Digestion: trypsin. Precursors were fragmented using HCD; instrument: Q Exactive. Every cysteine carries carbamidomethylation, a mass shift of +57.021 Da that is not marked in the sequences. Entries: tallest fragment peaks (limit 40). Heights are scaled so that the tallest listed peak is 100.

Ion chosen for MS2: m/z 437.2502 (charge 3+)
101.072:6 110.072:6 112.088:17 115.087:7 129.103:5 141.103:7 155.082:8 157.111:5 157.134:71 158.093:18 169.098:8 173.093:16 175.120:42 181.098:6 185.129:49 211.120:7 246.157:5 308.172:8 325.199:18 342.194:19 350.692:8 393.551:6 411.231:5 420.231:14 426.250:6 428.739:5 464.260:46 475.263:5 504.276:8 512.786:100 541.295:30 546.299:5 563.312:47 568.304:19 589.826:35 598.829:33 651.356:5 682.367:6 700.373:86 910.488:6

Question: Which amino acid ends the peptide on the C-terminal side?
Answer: Arginine [R].

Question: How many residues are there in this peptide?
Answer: 13 residues in total.

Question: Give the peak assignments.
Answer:
y10++	512.786
y7	700.373
a2	157.134
b2	185.129
y11++	563.312
y9++	464.260
y1	175.120
y12-H2O++	589.826
y12++	598.829
y10+++	342.194
PAR internal	325.199
y1-NH3	158.093
R-NH3 immonium	112.088
AT internal	173.093
y8-NH3++	420.231
PG internal	155.082
y10-NH3++	504.276
PA internal	169.098
y7++	350.692
PA-CO internal	141.103
y9-NH3	910.488
Q immonium	101.072
y7-H2O	682.367
y8++	428.739
y2	246.157
y5	546.299
y4	475.263

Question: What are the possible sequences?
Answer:
1. LATPARPGATQAR, 99%